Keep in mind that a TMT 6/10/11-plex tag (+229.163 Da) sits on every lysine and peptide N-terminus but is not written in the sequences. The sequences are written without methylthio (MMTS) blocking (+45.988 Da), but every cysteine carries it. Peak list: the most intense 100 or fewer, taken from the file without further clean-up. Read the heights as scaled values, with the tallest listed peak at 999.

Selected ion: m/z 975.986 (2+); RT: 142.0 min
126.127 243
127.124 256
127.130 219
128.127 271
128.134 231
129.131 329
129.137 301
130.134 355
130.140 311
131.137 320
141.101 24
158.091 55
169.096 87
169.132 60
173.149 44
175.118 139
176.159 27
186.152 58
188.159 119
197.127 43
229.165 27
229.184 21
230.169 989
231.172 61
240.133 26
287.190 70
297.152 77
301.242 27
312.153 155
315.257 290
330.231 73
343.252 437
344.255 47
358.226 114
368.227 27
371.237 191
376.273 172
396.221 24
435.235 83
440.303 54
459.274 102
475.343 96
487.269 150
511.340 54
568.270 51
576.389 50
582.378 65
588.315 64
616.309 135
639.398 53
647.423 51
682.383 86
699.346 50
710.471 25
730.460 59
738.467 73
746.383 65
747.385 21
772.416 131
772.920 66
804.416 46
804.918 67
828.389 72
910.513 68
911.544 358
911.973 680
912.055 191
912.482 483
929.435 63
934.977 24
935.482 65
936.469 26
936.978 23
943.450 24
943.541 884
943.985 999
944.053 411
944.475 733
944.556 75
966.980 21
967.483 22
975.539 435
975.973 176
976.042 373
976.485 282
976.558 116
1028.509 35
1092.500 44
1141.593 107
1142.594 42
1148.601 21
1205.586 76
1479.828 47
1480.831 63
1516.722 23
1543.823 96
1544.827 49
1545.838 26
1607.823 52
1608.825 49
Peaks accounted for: y1+ +R at 175.118 | y3+ +IM[+15.9949] at 435.235 | y6+ +PVD at 746.383 | b1+ +G at 287.190 | b2+ +A at 358.226 | b3+ +E at 487.269 | b4+ +E at 616.309 | b8+ at 1092.500 | b9+ +I at 1205.586 | b12+ +PVD at 1516.722 | y1-NH3+ at 158.091 | y3-CH4SO+ at 371.237 | y6-CH4SO+ at 682.383 | b5-CH4SO+ at 699.346 | b6-CH4SO+ at 828.389 | b7-CH4SO+ at 929.435 | b8-CH4SO+ at 1028.509 | b9-CH4SO+ at 1141.593 | a2+ at 330.231 | a3+ at 459.274 | a4+ at 588.315 | precursor-CH4SO++ at 943.985 | precursor-H2O++ at 966.980 | cleaved tag at 230.169 | tag reporter at 126.127 | tag reporter at 127.124 | tag reporter at 127.130 | tag reporter at 128.127 | tag reporter at 128.134 | tag reporter at 129.131 | tag reporter at 129.137 | tag reporter at 130.134 | tag reporter at 130.140 | tag reporter at 131.137 | cleaved tag M+1 at 231.172 | y6+ M+1 at 747.385 | precursor-H2O++ M+1 at 967.483 | b9-CH4SO+ M+1 at 1142.594
Candidate sequences:
1. GAEEM[+15.9949]ETVIPVDIM[+15.9949]R (0.90)
Formula: C79[13C]4H140N19[15N]O29S2 | Backbone bonds with an ion: 8 of 14 | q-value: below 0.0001 | Protein match: Parkinson disease protein 7 homolog (Park7, O88767) | Protein positions: 13-27 | Taxon: Rattus norvegicus | Observed mass: 1949.957 Da | Residues whose order the peaks leave open: M5-V8, P10-D12, I13-M14

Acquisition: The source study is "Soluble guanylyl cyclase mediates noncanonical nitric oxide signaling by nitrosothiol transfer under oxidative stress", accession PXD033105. The study covers Mus musculus and Rattus norvegicus. Protein digestion was performed with trypsin. Spectra from Q Exactive HF.